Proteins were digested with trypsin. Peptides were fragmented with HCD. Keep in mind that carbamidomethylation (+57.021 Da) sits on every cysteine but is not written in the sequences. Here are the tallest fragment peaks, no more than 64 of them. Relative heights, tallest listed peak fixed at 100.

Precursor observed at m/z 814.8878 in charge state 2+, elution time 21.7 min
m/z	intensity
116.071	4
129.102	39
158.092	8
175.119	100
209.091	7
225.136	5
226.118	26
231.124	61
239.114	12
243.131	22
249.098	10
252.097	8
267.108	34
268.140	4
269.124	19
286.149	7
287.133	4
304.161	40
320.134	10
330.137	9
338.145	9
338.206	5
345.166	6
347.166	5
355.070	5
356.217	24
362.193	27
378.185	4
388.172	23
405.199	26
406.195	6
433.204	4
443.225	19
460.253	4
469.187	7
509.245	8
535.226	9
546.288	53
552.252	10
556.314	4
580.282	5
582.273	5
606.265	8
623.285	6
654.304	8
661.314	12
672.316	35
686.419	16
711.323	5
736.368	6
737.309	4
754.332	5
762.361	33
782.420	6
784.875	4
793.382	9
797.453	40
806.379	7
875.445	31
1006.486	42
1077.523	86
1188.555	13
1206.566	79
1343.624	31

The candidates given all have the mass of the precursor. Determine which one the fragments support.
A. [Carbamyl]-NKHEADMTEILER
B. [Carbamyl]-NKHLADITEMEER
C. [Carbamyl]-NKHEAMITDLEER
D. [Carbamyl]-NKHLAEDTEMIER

Option C: [Carbamyl]-NKHEAMITDLEER. Ion types: b and y; matched: 11 for A, 8 for B, 17 for C and 7 for D.

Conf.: firm, 99%
Assignments: y1 +R 175.119, y2 +E 304.161, y3 +E 433.204, y4 +L 546.288, y5 +D 661.314, y6 +T 762.361, y7 +I 875.445, y8 +M 1006.486, y9 +A 1077.523, y10 +E 1206.566, y11 +H 1343.624, y11²⁺ 672.316, y12²⁺ +K 736.368, b2 +[Carbamyl]-NK 286.149, b4 +HE 552.252, b5 +A 623.285, b6 +M 754.332, y1-NH3 158.092, y2-NH3 287.133, y10-H2O 1188.555, b2-H2O 268.140, b2-NH3 269.124, b3-H2O 405.199, b4-NH3 535.226, b5-NH3 606.265, b6-NH3 737.309, b11-H2O²⁺ 654.304, parent-NH3²⁺ 806.379, internal-HE-CO 239.114, internal-LE 243.131, internal-HE-H2O 249.098, internal-HE 267.108, internal-HEA-H2O 320.134, internal-HEA 338.145, internal-HEAM 469.187